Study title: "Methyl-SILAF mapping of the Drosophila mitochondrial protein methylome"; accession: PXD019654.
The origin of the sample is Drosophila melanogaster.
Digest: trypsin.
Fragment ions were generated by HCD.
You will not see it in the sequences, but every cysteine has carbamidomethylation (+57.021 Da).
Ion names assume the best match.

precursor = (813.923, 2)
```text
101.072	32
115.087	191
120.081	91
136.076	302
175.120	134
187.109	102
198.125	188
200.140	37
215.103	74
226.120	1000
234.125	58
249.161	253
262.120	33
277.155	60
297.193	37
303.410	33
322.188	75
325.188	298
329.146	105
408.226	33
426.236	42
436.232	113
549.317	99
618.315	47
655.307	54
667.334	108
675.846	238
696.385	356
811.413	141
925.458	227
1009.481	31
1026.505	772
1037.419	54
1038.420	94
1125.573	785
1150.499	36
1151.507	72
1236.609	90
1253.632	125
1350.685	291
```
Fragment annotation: [(175.12, "y1 +R"), (322.19, "y2 +F"), (436.23, "y3 +N"), (549.32, "y4 +L"), (696.39, "y5 +F"), (811.41, "y6 +D"), (925.46, "y7 +N"), (1026.51, "y8 +T"), (1125.57, "y9 +V"), (1253.63, "y10 +Q"), (1350.69, "y11 +P"), (675.85, "y11^2+"), (277.16, "b2 +LY"), (1009.48, "y8-17"), (1236.61, "y10-17"), (618.32, "y10-18^2+"), (667.33, "y11-17^2+"), (249.16, "a2"), (198.13, "internal PQ-28"), (226.12, "internal PQ"), (234.13, "internal NF-28"), (262.12, "internal NF"), (325.19, "internal PQV"), (426.24, "internal PQVT"), (655.31, "internal PQVTND"), (101.07, "Q immonium"), (120.08, "F immonium"), (136.08, "Y immonium")]
Match: LYPQVTNDFLNFR 99%
Elemental formula: C76H111N19O21 | Calculated mass: 1625.8202 Da | Intensity explained: 87% | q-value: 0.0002 | Observed mass: 1625.831 Da | Peptide ends: one end was not made by the enzyme | Residues whose order the peaks leave open: L1-Y2